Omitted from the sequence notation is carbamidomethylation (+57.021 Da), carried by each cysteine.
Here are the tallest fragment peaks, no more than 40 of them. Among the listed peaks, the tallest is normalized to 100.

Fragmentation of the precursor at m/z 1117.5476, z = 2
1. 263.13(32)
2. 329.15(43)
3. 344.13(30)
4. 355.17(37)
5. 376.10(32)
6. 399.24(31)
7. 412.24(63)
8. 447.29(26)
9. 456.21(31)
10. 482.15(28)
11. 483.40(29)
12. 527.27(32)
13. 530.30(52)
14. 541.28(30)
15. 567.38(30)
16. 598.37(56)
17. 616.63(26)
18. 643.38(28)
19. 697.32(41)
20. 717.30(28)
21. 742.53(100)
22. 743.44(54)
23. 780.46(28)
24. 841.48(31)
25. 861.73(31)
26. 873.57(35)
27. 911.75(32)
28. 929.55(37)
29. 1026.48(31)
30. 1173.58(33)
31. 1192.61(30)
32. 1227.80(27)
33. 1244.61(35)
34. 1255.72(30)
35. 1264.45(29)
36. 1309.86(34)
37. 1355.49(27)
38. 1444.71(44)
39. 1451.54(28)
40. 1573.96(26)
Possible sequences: {"DFIATLEAEAFDDVVGETVGK(+8)": "99%"}
Molecular formula: C93[13C]6H152N20[15N]2O36 | Mass error: -3.4 ppm | Explained intensity: 35% | Bonds covered: 11 of 20 | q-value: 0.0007 | From protein: Microtubule-associated protein 4 (MAP4, P27816) | Residues: 24-44 | Species: Homo sapiens | Observed mass: 2233.081 Da | Order not fixed by the main ion series: D1-F2, T5-E7, A8-E9, D12-V14, T18-K21
Explained peaks: y4 at 412.24; y5 at 541.28; y6 at 598.37; y7 at 697.32; y10 at 1026.48; y11 at 1173.58; y12 at 1244.61; y14 at 1444.71; b2 at 263.13; b3 at 376.10; b4 at 447.29; b5-H2O at 530.30; b6-H2O at 643.38

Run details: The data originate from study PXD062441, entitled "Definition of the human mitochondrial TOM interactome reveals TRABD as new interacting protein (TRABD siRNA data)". Sample: Homo sapiens. The sample: strain: HEK293 Flp-In T-REx; material: whole cell lysate; medium: SILAC DMEM high glucose with 10% dialyzed FBS; time: 72 h after siRNA transfection; silac mix: TRABD siRNA versus non-targeting siRNA. The proteins were cleaved with trypsin. The instrument in this experiment was Orbitrap Ascend; ions were fragmented by HCD. Fragments were measured at unit resolution, so match them within 0.5 m/z.